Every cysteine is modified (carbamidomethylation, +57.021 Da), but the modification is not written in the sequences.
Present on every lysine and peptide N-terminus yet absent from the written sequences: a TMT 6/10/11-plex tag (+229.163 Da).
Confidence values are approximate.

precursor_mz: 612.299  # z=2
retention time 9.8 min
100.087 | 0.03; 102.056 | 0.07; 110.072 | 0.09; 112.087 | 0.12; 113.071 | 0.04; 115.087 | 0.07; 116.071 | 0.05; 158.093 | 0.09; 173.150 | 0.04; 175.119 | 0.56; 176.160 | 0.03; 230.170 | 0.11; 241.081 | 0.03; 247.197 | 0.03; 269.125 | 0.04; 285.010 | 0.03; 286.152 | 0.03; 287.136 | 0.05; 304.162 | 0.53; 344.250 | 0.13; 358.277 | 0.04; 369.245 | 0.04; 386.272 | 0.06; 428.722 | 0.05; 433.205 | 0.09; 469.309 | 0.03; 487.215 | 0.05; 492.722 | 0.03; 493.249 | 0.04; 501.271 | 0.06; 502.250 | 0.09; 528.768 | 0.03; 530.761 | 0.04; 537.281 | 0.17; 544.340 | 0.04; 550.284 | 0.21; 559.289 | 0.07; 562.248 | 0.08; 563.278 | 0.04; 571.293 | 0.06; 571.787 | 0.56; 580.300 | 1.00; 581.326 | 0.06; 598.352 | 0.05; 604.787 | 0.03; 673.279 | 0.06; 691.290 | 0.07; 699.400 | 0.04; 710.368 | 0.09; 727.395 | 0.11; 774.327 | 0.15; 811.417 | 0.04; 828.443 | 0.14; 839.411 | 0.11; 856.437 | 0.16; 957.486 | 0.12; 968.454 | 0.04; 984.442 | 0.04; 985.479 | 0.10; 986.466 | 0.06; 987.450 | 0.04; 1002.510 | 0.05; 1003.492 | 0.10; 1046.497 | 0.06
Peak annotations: {"580.30": "prec-CH4SO++", "175.12": "y(1)", "304.16": "y(2)", "856.44": "b(5)-CH4SO", "774.33": "y(6)-CH4SO", "112.09": "Imm-R-NH3", "727.40": "b(4)-CH4SO", "230.17": "cleaved tag", "985.48": "b(6)-CH4SO", "158.09": "y(1)-NH3", "433.21": "y(3)", "562.25": "y(4)", "691.29": "y(5)", "102.06": "Imm-E", "386.27": "b(1)", "673.28": "y(5)-H2O", "598.35": "b(3)-CH4SO", "287.14": "y(2)-NH3", "358.28": "a(1)", "469.31": "b(2)-CH4SO", "286.15": "y(2)-H2O"}
Call: RM(ox)EEEER
Chance of being right: 99%
PTMs: oxidation on M2 | Molecular formula: C45[13C]4H83N14[15N]O19S | Calculated monoisotopic mass: 1222.5815 Da | Protein: Plectin (Plec, Q9QXS1) | Organism: Mus musculus | Precursor neutral mass: 1222.583 Da | Residues the ladder does not order: none

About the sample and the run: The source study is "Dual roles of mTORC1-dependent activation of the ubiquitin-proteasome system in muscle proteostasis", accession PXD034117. Organism(s): Mus musculus. Experimental condition: material: skeletal muscle. Protease for the digest: trypsin. Instrument: Q Exactive HF.